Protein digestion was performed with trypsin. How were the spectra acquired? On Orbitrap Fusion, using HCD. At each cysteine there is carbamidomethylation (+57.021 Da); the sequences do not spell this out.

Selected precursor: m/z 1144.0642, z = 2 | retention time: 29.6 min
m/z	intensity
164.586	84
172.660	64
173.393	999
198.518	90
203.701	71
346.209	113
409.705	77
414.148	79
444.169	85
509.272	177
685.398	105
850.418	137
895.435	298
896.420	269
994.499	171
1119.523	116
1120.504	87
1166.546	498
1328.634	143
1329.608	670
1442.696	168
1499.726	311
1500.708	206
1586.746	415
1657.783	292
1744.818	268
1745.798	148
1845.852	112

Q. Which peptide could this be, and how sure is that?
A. {"IINTTSASGIYGN(deam)VGQSNYGAAK": "very likely, 90%"}

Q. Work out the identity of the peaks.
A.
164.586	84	?
172.660	64	?
173.393	999	?
198.518	90	?
203.701	71	?
346.209	113	y4+
409.705	77	?
414.148	79	?
444.169	85	?
509.272	177	y5+
685.398	105	?
850.418	137	?
895.435	298	y9+
896.420	269	?
994.499	171	y10+
1119.523	116	?
1120.504	87	?
1166.546	498	y12+
1328.634	143	?
1329.608	670	y13+
1442.696	168	y14+
1499.726	311	y15+
1500.708	206	?
1586.746	415	y16+
1657.783	292	y17+
1744.818	268	y18+
1745.798	148	?
1845.852	112	y19+

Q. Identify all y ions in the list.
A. y4, y5, y9, y10, y12, y13, y14, y15, y16, y17, y18 and y19.

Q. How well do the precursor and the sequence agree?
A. Error +0.5 ppm vs. calculated m/z 1144.0637.

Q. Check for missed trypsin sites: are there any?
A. No missed sites.